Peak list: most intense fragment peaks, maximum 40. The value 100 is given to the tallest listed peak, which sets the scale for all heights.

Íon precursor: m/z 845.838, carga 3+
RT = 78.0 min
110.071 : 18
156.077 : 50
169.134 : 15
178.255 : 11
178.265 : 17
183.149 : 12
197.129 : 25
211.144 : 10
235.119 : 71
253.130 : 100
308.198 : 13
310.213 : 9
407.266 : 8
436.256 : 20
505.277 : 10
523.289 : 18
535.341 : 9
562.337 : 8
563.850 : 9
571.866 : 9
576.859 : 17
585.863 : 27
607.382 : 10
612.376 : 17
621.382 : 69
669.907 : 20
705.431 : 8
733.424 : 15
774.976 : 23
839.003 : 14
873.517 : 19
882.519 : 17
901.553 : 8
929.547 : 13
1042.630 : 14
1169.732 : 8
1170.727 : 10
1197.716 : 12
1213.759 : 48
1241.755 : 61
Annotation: 156.077: y1 +H | 253.130: y2 +P | 562.337: y5 +PVI | 535.341: b7(2+) | 1170.727: b8 +T | 585.863: b8(2+) | 1241.755: b9 +A | 621.382: b9(2+) | 669.907: b10(2+) +P | 774.976: b12(2+) +PI | 839.003: b13(2+) +Q | 882.519: b14(2+) +S | 235.119: y2-H2O | 576.859: b8-H2O(2+) | 612.376: b9-H2O(2+) | 873.517: b14-H2O(2+) | 1213.759: a9 | 169.134: internal PV-CO | 183.149: internal PI-CO | 197.129: internal PV | 211.144: internal PI | 308.198: internal PIP | 310.213: internal LPV | 407.266: internal PLPV | 436.256: internal PPIQ | 523.289: internal PPIQS | 110.071: H immonium
Rank 1: [+304.2071]-RPIPISTTAPPIQSPLPVIPH [secure, 99%]
Matched intensity: 84%
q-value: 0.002
Protein: LIM domain-binding protein 3 (Ldb3, Q9JKS4)
Location: 85-105
Measured neutral mass: 2534.492 Da
Peptide ends: one end was not made by the enzyme
Stretches of unproven order: R1-T7, P11-I12, P15-L16, P17-I19

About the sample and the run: The sample under study is from Mus musculus. Sample details: material: heart. Proteolytic enzyme: trypsin. Peptides were fragmented with HCD and the spectra were recorded on Orbitrap Fusion Lumos.